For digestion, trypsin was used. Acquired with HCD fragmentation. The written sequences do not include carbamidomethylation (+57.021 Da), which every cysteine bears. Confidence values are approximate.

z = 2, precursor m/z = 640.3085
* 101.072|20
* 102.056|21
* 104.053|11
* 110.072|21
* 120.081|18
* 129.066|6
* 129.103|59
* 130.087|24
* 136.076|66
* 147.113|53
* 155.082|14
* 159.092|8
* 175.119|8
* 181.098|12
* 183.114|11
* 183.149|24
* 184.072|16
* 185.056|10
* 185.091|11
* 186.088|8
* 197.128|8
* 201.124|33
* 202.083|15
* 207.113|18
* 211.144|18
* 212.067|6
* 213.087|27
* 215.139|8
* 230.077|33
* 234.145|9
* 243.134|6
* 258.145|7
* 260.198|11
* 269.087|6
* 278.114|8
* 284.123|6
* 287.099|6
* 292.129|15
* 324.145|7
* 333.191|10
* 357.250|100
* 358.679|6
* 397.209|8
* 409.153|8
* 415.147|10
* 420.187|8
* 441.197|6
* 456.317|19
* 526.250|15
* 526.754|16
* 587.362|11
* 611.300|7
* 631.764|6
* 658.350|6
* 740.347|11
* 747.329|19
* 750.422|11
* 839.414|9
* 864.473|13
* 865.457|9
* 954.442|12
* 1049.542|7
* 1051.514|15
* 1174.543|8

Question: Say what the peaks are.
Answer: y1+ at 147.113, y2+ at 234.145, y3+ at 397.209, y5+ at 611.300, y6+ at 740.347, y7+ at 839.414, y8+ at 954.442, y9++ at 526.250, b4+ at 441.197, y1-H2O+ at 129.103, y1-NH3+ at 130.087, a1+ at 102.056, a2+ at 201.124, Y immonium at 136.076, y9++ isotope at 526.754

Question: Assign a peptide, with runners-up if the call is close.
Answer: EVPDVEVDYSK
Confidence in the match: 99%
Alternative assignments: none in contention

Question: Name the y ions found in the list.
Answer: y1, y2, y3, y5, y6, y7, y8 and y9.

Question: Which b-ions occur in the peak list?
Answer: b4.

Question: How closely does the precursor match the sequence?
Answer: Compared with the calculated m/z (640.3063), the error amounts to +3.5 ppm.